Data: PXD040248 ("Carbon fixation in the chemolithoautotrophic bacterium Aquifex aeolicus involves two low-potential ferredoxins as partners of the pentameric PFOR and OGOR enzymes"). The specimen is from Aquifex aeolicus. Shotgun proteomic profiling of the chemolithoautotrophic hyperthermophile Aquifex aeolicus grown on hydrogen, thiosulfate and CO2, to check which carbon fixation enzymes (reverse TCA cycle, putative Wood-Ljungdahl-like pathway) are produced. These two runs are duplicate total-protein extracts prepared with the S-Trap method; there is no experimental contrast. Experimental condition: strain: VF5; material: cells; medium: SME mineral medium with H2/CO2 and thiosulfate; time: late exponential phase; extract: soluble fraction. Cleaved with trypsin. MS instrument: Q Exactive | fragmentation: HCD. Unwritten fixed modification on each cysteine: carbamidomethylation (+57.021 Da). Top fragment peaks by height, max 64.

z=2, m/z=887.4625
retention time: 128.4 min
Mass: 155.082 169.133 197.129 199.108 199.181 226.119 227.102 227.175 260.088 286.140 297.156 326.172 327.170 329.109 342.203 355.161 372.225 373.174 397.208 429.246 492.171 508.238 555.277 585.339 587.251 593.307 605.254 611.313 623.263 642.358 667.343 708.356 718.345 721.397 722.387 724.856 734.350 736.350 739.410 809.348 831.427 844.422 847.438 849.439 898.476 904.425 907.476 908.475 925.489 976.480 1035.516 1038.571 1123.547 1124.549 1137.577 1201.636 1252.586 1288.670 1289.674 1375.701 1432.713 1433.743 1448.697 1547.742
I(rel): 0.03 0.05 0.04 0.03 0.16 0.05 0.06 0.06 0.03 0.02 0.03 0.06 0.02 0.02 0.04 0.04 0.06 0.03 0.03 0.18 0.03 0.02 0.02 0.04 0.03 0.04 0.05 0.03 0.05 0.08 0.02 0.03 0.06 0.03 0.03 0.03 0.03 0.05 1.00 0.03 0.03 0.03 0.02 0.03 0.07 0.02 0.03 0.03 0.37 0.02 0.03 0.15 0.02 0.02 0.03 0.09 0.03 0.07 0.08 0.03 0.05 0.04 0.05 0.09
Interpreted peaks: 372.225: y3 +PQK | 429.246: y4 +G | 585.339: y6 +GV | 642.358: y7 +G | 739.410: y8 +P | 925.489: y9 +W | 1038.571: y10 +L | 1201.636: y11 +Y | 1288.670: y12 +S | 1375.701: y13 +S | 1432.713: y14 +G | 1547.742: y15 +D | 227.175: b2 +LL | 342.203: b3 +D | 736.350: b7 | 849.439: b8 +L | 1035.516: b9 +W | 722.387: y8-NH3 | 708.356: y14-NH3²⁺ | 555.277: b6-H2O | 718.345: b7-H2O | 831.427: b8-H2O | 199.181: a2 | 155.082: internal-PG | 226.119: internal-PQ | 260.088: internal-DGS | 286.140: internal-LDG | 373.174: internal-LDGS | 1289.674: y12 isotope
Sequence: LLDGSSYLWPGGVGPQK 99%
Modifications: none
Monoisotopic mass: 1772.9097 Da
Precursor error: +0.4 ppm
Taxon: Aquifex aeolicus
Neutral mass: 1772.910 Da
Order not fixed by the main ion series: G12-V13, P15-K17